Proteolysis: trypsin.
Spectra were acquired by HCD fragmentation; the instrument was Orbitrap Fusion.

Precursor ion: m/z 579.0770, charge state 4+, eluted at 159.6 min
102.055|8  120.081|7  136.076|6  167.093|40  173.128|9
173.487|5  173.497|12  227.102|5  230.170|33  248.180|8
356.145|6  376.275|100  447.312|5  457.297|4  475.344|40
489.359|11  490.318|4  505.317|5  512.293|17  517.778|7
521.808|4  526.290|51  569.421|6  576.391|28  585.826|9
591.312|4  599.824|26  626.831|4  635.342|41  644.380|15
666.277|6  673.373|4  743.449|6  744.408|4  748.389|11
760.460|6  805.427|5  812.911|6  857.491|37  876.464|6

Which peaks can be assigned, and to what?
376.275 y1 +K[TMT6plex] | 475.344 y2 +V | 576.391 y3 +T | 644.380 b4 | 743.449 b5 +V | 857.491 b6 +N | 526.290 b7++ +H[Carbamidomethyl] | 599.824 b8++ +F | 635.342 b9++ +A | 748.389 b11++ +PE | 812.911 b12++ +E | 517.778 b7-NH3++ | 591.312 b8-NH3++ | 626.831 b9-NH3++ | 227.102 int PE | 356.145 int PEE | 102.055 Imm-E | 120.081 Imm-F | 230.170 tag ion

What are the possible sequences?
[TMT6plex]-VSLDVNH[Carbamidomethyl]FAPEELTVK[TMT6plex] [90%]

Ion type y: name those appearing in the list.
y1, y2 and y3.

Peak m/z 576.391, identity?
m/z 576.391 corresponds to y3, i.e. the last 3 residues (TVK), charge 1+.

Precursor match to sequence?
Theory gives m/z 579.0768; the error is then +0.3 ppm.